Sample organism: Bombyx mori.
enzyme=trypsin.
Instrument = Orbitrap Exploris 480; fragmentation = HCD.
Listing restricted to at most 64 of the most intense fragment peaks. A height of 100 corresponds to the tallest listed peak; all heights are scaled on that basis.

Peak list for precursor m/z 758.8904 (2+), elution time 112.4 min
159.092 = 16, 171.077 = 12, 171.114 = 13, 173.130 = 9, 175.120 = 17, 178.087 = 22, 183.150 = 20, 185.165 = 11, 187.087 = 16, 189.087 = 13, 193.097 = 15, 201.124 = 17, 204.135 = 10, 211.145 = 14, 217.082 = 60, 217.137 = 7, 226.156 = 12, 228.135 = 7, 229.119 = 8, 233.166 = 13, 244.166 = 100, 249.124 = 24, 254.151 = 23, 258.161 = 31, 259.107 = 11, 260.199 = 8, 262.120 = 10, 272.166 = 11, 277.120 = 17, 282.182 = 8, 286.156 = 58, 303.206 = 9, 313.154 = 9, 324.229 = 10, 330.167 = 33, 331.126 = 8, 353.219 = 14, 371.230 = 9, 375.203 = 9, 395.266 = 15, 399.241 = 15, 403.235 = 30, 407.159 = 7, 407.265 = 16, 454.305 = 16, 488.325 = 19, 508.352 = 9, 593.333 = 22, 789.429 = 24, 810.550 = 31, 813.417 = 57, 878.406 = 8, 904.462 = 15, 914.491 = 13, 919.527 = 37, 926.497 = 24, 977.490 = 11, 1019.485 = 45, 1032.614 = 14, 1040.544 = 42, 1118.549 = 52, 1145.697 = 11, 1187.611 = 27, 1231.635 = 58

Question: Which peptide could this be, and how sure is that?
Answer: VWLVDDWDVITR
Reliability: 0.90

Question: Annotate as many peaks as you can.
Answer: 159.092: Imm-W | 175.120: y1 | 258.161: a2 | 286.156: b2 | 399.241: b3 | 488.325: y4 | 789.429: y6 | 904.462: y7 | 1019.485: y8 | 1118.549: y9 | 1231.635: y10

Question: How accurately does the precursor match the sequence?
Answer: By calculation the m/z is 758.8934, which means an error of -3.9 ppm.

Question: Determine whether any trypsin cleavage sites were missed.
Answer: Zero missed sites.

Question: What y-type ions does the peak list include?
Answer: y1, y4, y6, y7, y8, y9 and y10.